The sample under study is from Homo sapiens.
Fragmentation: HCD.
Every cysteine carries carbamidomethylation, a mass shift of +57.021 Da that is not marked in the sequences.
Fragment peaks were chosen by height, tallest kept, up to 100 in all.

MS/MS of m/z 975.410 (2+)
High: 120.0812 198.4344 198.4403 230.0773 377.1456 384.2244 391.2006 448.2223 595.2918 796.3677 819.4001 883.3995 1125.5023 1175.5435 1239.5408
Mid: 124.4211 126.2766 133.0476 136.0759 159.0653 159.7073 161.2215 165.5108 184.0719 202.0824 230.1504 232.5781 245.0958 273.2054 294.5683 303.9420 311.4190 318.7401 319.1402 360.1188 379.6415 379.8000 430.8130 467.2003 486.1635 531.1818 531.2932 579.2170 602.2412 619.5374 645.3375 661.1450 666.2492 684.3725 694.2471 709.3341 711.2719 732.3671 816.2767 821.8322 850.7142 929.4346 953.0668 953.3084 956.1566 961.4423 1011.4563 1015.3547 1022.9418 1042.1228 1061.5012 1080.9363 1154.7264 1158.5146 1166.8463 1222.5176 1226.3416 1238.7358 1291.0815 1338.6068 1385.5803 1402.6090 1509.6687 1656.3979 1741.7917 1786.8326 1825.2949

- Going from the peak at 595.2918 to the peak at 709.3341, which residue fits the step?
  Here the gap is 114.0423, a match for asparagine (N) with its residue mass of 114.0429.

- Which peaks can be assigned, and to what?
  y3 +PM[Oxidation]K	391.2006
y4 +G	448.2223
y5 +F	595.2918
y6 +N	709.3341
y7 +S	796.3677
y8 +S	883.3995
y9 +Q	1011.4563
y10 +N	1125.5023
y11 +N	1239.5408
y12 +Y	1402.6090
b2 +ND	230.0773
b3 +F	377.1456
b6 +GNY	711.2719
y2-CH4SO	230.1504
y4-CH4SO	384.2244
y5-CH4SO	531.2932
y6-CH4SO	645.3375
y7-CH4SO	732.3671
y8-CH4SO	819.4001
y10-CH4SO	1061.5012
y11-CH4SO	1175.5435
y11-NH3	1222.5176
y12-CH4SO	1338.6068
y12-NH3	1385.5803
y14-CH4SO	1509.6687
b3-NH3	360.1188
b5-NH3	531.1818
b6-NH3	694.2471
a2	202.0824
internal PM[Oxidation]	245.0958
internal FGN	319.1402
F immonium	120.0812
Y immonium	136.0759

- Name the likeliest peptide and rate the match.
  NDFGNYNNQSSNFGPM[Oxidation]K, probability 99%